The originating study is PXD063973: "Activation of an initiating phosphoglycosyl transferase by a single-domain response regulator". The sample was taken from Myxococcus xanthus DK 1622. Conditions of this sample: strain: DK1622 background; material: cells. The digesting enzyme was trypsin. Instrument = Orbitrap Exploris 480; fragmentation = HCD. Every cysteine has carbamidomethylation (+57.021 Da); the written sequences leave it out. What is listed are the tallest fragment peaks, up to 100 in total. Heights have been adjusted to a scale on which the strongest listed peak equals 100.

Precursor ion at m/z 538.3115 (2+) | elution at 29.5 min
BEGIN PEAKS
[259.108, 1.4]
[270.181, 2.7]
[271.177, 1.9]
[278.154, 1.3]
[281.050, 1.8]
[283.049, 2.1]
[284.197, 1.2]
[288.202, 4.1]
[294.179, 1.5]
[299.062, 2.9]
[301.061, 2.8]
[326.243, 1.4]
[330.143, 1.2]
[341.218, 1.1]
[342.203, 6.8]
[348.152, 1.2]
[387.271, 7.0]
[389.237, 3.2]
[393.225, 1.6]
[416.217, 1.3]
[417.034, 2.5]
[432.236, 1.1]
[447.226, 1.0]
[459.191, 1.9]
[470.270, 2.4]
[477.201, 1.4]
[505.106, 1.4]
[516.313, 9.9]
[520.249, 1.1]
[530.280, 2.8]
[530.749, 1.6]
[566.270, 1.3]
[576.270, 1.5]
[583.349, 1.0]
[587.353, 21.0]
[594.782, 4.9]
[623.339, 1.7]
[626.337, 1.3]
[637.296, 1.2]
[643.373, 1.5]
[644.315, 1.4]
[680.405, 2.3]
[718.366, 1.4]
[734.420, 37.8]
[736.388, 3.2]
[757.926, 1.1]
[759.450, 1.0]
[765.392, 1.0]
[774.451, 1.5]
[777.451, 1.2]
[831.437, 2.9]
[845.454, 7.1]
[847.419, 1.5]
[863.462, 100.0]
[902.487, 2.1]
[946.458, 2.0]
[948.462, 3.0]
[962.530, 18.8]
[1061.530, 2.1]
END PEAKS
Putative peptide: IVEFAEVLR
How sure: 99%
Precursor error: +1.0 ppm; Intensity explained: 73%; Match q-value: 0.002; Protein match: VWA domain-containing protein (MXAN_3786, Q1D5V5); Taxon: Myxococcus xanthus; Neutral mass: 1074.608 Da
Peak labels: y2-NH3 at 271.177 | y2 at 288.202 | y5^2 at 294.179 | b3 at 342.203 | y3 at 387.271 | y7^2 at 432.236 | internal VEFA at 447.226 | internal EFAE at 477.201 | y4 at 516.313 | y5 at 587.353 | y6 at 734.420 | y7-H2O at 845.454 | y7 at 863.462 | y8 at 962.530